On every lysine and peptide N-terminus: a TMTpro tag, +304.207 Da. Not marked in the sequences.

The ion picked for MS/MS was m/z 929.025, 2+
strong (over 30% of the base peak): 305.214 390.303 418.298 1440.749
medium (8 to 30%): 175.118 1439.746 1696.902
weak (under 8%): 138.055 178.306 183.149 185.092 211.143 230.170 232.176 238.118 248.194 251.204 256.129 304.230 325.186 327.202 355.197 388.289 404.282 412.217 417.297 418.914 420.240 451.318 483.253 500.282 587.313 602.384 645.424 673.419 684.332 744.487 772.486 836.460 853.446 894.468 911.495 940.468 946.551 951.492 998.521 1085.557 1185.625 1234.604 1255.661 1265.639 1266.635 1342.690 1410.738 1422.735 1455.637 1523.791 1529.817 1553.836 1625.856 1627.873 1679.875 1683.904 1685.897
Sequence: IPSAVSSPLNSPLDR (99%)
Modified residues: only the fixed ones | Formula: C75[13C]7H138N20[15N]2O26 | Theoretical neutral mass: 1856.0328 Da | Share of listed intensity explained: 55% | Bonds covered: 10 of 14 | From protein: Nuclear pore complex protein Nup153 (Nup153, E9Q3G8) | Location: 329-343 | Protein's organism: Mus musculus
Fragment matches:
- y1, 175.118
- y4, 500.282
- y5, 587.313
- y8, 911.495
- y9, 998.521
- y10, 1085.557
- y12, 1255.661
- y13, 1342.690
- y14, 1439.746
- b1, 418.298
- b3, 602.384
- b4, 673.419
- b5, 772.486
- b7, 946.551
- y4-NH3, 483.253
- y6-NH3, 684.332
- y8-NH3, 894.468
- a1, 390.303
- a4, 645.424
- a5, 744.487
- internal-PL-CO, 183.149
- internal-PS, 185.092
- internal-PL, 211.143
- internal-PSA-H2O, 238.118
- internal-PSA, 256.129
- internal-PLN, 325.186
- internal-PSAV, 355.197
- internal-SPLN, 412.217
- whole tag, 305.214

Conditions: Sample species: Mus musculus. The sample: strain: C57BL/6J; genotype: wild type; mixed in run: ages 6, 15, 24 and 30 months. Cleaved with trypsin. The experiment used Orbitrap Fusion Lumos as its mass spectrometer.